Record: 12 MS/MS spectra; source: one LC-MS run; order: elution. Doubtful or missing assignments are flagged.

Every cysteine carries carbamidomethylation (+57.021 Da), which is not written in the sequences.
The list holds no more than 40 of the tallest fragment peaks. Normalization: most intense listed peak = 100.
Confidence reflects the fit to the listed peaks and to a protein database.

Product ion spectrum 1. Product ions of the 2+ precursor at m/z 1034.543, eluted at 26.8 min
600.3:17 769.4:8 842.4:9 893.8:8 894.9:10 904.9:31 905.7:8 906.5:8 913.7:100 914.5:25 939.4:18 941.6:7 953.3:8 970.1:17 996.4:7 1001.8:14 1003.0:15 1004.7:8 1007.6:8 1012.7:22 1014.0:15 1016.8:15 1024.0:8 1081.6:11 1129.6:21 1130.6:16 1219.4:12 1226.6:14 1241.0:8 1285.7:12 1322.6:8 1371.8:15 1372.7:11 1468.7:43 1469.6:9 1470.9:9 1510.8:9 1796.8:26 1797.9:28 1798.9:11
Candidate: LEQAVRLETGELEAQEPR
Estimated confidence: high
Marked peaks: 600.3 (y(5)), 842.4 (y(7)), 1129.6 (y(10)), 1371.8 (y(12)), 913.7 (y(16) 2+), 939.4 (b(8)), 1226.6 (b(11)), 1468.7 (b(13)), 1796.8 (b(16)), 1510.8 (y(13)-NH3), 904.9 (y(16)-H2O 2+), 1322.6 (b(12)-NH3), 1130.6 (y(10) isotope), 1372.7 (y(12) isotope), 1469.6 (b(13) isotope), 1797.9 (b(16) isotope)

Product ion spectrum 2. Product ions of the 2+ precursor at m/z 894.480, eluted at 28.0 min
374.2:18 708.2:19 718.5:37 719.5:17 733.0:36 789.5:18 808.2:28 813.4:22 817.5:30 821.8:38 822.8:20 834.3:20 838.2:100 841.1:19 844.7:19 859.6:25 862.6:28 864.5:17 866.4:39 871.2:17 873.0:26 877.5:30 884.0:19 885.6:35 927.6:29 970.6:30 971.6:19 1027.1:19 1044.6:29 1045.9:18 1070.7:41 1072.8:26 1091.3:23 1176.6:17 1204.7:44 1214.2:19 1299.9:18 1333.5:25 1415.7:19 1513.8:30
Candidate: LPLMECVQVTKDVQK
Estimated confidence: very high
Marked peaks: 374.2 (y(3)), 718.5 (y(6)), 817.5 (y(7)), 1044.6 (y(9)), 1204.7 (y(10)), 1333.5 (y(11)), 733.0 (y(12) 2+), 789.5 (y(13) 2+), 838.2 (y(14) 2+), 1070.7 (b(9)), 1299.9 (b(11)), 1513.8 (b(13)), 821.8 (b(14) 2+), 927.6 (y(8)-H2O), 885.6 (prec-H2O 2+), 719.5 (y(6) isotope)

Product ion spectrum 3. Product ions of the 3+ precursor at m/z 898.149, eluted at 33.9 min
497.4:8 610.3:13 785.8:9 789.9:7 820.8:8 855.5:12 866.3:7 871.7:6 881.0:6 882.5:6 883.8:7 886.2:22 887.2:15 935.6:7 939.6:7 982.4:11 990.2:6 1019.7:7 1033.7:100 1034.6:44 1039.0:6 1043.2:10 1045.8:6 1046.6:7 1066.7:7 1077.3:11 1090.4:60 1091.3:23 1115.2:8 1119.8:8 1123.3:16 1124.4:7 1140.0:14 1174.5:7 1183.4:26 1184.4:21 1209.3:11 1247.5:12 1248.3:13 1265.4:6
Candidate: QAGASVLPVETEAQENVVAQKLPGEK
Estimated confidence: high
Marked peaks: 820.8 (y(15) 2+), 1033.7 (y(19) 2+), 1090.4 (y(20) 2+), 1140.0 (y(21) 2+), 1183.4 (y(22) 2+), 1247.5 (y(24) 2+), 855.5 (y(25) 3+), 1209.3 (b(24) 2+), 497.4 (b(6)-NH3), 610.3 (b(7)-NH3), 1066.7 (b(21)-H2O 2+), 1123.3 (b(22)-H2O 2+)

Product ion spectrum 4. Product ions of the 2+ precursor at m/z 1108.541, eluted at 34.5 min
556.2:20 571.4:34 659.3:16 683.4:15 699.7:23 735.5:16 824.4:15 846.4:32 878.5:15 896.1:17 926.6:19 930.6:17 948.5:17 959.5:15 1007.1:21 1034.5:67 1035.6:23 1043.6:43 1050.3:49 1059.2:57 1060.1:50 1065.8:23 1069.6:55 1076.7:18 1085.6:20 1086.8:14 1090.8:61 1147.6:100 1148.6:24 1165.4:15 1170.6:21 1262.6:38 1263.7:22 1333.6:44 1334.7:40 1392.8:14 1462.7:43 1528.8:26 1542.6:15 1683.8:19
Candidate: LAYENYEADLSTFQGPGGKR
Estimated confidence: high
Marked peaks: 571.4 (y(6)), 846.4 (y(8)), 1034.5 (y(10)), 1147.6 (y(11)), 1262.6 (y(12)), 1333.6 (y(13)), 1462.7 (y(14)), 1069.6 (b(9)), 1165.4 (b(10)-NH3), 1035.6 (y(10) isotope), 1148.6 (y(11) isotope), 1263.7 (y(12) isotope), 1334.7 (y(13) isotope)

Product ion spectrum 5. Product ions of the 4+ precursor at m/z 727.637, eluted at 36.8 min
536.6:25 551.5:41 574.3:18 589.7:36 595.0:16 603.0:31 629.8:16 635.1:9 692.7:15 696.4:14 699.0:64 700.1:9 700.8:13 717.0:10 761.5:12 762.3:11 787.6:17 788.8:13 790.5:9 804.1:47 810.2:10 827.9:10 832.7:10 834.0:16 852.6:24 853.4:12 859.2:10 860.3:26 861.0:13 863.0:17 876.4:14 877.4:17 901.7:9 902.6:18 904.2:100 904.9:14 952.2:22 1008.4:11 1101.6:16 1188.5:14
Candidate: DGMQKRPGTLSPQPLLSPQDPAALSFR
Estimated confidence: high
Marked peaks: 761.5 (y(7)), 876.4 (y(8)), 1101.6 (y(10)), 551.5 (y(10) 2+), 1188.5 (y(11)), 595.0 (y(11) 2+), 635.1 (b(12) 2+), 699.0 (b(13) 2+), 804.1 (b(15) 2+), 574.3 (b(16) 3+), 904.2 (b(17) 2+), 603.0 (b(17) 3+), 834.0 (b(24) 3+)

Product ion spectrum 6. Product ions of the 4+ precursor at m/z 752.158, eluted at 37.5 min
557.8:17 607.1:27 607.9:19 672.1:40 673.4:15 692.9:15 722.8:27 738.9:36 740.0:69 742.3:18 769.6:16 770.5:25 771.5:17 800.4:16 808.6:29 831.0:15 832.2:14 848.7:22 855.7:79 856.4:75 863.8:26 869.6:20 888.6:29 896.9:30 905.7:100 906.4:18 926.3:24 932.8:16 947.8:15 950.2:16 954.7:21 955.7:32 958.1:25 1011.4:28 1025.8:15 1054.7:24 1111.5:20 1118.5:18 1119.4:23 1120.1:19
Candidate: RDYIDHVSQVEPVDGVVLVDPELVKGK
Estimated confidence: high
Marked peaks: 673.4 (y(6)), 770.5 (y(7)), 800.4 (b(6)), 557.8 (b(9) 2+), 672.1 (b(11) 2+), 855.7 (b(15) 2+), 905.7 (b(16) 2+), 1011.4 (b(18) 2+), 1118.5 (b(20) 2+)

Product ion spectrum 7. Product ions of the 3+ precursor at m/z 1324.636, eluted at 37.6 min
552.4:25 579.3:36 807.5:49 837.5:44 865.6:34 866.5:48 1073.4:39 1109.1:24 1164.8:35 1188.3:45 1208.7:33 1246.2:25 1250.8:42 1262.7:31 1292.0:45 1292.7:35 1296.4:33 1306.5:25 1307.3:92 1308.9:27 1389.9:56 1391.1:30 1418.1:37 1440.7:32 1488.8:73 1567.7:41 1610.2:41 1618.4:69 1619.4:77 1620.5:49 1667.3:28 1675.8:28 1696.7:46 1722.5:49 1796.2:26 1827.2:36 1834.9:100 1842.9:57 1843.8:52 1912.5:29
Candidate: WYNGTDNKNTPVYVSSPTWENHNGVFSAAGFKDIR
Estimated confidence: high
Marked peaks: 1073.4 (y(19) 2+), 807.5 (y(22) 3+), 1292.0 (y(23) 2+), 1389.9 (y(25) 2+), 1440.7 (y(26) 2+), 1618.4 (y(29) 2+), 1675.8 (y(30) 2+), 1262.7 (y(34) 3+), 1296.4 (b(22) 2+), 1619.4 (b(29) 2+), 1842.9 (b(33) 2+)

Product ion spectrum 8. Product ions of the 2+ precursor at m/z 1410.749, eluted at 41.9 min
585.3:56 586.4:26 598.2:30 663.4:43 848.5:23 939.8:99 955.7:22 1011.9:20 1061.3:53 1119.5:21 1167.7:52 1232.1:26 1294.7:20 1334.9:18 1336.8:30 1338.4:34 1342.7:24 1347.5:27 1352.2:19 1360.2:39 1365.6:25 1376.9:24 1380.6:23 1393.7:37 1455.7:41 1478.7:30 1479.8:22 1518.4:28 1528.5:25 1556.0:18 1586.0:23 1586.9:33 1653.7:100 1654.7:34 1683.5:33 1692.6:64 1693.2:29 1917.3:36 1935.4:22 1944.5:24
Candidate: RDYIDHVSQVEPVDGVVLVDPELVK
Estimated confidence: high
Marked peaks: 585.3 (y(5)), 1167.7 (y(11)), 1478.7 (y(14)), 663.4 (b(5)), 1342.7 (b(11)), 1653.7 (b(14)), 1061.3 (b(19) 2+), 1232.1 (b(22) 2+), 586.4 (y(5) isotope), 1479.8 (y(14) isotope), 1654.7 (b(14) isotope)

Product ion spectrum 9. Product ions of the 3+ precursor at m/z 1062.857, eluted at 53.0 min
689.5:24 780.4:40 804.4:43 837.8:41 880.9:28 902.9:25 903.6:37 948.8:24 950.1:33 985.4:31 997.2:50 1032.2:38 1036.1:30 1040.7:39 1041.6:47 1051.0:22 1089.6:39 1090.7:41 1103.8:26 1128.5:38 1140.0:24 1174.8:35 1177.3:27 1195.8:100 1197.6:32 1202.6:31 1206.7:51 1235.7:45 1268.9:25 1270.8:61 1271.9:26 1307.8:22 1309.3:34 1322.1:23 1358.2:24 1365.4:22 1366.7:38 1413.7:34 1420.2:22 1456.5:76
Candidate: QM[+15.9949]YMNLPQGEKIQLMYIWVDGTGEGLR
Estimated confidence: very low
Competing matches: QMYM[+15.9949]NLPQGEKIQLMYIWVDGTGEGLR, very low; QMYMNLPQGEKIQLM[+15.9949]YIWVDGTGEGLR, very low
The doubt is over which residue is modified.
Marked peaks, taking the likeliest candidate: 689.5 (y(7)), 804.4 (y(8)), 903.6 (y(9)), 1089.6 (y(10)), 1202.6 (y(11)), 1195.8 (y(21) 2+), 1309.3 (y(23) 2+), 1456.5 (y(25) 2+), 902.9 (b(15)-H2O 2+ or b(15)-NH3 2+)

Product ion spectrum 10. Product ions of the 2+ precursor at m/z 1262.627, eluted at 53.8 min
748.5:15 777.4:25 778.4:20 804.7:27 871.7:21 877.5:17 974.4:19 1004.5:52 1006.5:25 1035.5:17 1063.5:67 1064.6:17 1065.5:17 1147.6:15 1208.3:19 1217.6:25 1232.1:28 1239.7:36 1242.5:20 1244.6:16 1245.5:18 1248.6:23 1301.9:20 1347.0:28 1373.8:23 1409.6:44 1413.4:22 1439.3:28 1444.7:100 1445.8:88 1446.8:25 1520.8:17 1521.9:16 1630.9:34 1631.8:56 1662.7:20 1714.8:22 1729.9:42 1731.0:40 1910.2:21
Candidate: QKEFFDVWPVLMGEAPAYSGPR
Estimated confidence: low
Marked peaks: 1004.5 (y(10)), 1248.6 (y(12)), 1444.7 (y(14)), 1630.9 (y(15)), 1729.9 (y(16)), 1520.8 (b(12)), 777.4 (b(6)-H2O), 877.5 (b(7)-NH3), 1063.5 (b(8)-NH3), 1064.6 (b(8)-NH3 isotope), 1445.8 (y(14) isotope), 1521.9 (b(12) isotope), 1731.0 (y(16) isotope)

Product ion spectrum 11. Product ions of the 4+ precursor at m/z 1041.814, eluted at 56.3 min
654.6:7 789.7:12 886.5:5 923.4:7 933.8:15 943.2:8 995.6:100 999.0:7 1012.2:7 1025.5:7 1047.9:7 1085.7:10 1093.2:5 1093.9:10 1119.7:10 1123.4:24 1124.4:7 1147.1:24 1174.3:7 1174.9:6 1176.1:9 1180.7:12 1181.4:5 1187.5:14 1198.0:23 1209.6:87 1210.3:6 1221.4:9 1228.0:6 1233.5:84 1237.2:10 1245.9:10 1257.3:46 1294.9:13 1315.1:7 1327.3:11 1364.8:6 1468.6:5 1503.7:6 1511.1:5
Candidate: ADPLAASTANLSLLLQHPPLPAYTIQGQYAIPHPDQLTK
Estimated confidence: high
Marked peaks: 1119.7 (y(10)), 1176.1 (y(21) 2+), 1123.4 (y(30) 3+), 1180.7 (y(32) 3+), 1209.6 (y(33) 3+), 1233.5 (y(34) 3+), 1025.5 (b(11))

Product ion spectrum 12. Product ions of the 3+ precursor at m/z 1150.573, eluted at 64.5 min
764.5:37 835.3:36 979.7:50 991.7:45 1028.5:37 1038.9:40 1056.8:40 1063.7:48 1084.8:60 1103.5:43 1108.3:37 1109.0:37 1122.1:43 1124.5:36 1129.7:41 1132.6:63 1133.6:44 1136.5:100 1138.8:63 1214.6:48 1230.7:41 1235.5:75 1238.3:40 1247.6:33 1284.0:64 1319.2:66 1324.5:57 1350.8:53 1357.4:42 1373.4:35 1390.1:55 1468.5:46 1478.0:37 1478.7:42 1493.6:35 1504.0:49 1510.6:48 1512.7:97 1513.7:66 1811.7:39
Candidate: EALLSSAVDHGSDEVKFWQDLMNIAGTTLSSK
Estimated confidence: high
Marked peaks: 764.5 (y(8)), 991.7 (y(10)), 1235.5 (y(12)), 1350.8 (y(13)), 1478.7 (y(14)), 1811.7 (y(16)), 1084.8 (y(19) 2+), 1214.6 (y(22) 2+), 1390.1 (y(25) 2+), 1468.5 (y(27) 2+), 979.7 (y(27) 3+), 1512.7 (y(28) 2+), 1510.6 (b(15)), 1108.3 (b(20) 2+)

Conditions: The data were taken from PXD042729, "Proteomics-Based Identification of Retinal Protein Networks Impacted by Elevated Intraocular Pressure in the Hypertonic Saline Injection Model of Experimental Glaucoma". The sample comes from Rattus norvegicus. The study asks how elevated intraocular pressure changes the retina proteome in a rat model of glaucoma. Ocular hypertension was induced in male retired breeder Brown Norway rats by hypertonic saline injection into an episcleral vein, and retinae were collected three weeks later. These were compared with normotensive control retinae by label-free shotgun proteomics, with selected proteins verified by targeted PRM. Recorded for this sample: strain: Brown Norway; material: retina. The peptides come from proteins digested with trypsin. Instrument: LTQ Orbitrap Velos. Expect fragment mass errors of up to 0.5 m/z.